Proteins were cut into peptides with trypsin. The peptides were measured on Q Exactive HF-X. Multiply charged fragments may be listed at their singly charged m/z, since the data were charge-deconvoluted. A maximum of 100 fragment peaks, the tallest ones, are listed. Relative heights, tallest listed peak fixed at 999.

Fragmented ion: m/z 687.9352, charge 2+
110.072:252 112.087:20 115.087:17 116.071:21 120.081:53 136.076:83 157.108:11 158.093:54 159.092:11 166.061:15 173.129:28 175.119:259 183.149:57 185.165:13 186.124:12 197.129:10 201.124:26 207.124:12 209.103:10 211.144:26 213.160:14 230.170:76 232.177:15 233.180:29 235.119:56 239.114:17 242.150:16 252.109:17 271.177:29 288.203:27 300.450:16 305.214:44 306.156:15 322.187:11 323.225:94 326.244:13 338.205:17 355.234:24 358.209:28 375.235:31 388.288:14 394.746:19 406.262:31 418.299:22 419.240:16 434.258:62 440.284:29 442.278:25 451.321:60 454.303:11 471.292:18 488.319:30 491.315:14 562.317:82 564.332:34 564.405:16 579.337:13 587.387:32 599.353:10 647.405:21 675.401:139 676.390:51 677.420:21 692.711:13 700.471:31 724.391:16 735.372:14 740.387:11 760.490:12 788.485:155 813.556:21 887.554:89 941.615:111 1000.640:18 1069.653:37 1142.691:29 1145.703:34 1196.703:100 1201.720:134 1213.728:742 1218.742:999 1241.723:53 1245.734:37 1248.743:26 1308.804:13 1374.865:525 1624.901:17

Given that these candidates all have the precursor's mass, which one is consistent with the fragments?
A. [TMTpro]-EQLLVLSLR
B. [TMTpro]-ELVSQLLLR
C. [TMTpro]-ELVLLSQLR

A, i.e. [TMTpro]-EQLLVLSLR.

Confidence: 99%
Explained peaks: 112.087 = imm R-NH3; 157.108 = y1-H2O; 158.093 = y1-NH3; 175.119 = y1; 271.177 = y2-NH3; 288.203 = y2; 305.214 = whole tag; 326.244 = internal LLV; 355.234 = internal QLL; 358.209 = y3-NH3; 375.235 = y3; 406.262 = a1; 434.258 = b1; 454.303 = internal QLLV; 471.292 = y4-NH3; 488.319 = y4; 562.317 = b2; 587.387 = y5; 647.405 = a3; 675.401 = b3; 700.471 = y6; 760.490 = a4; 788.485 = b4; 813.556 = y7; 887.554 = b5; 941.615 = y8; 1000.640 = b6; 1069.653 = b7-H2O; 1374.865 = precursor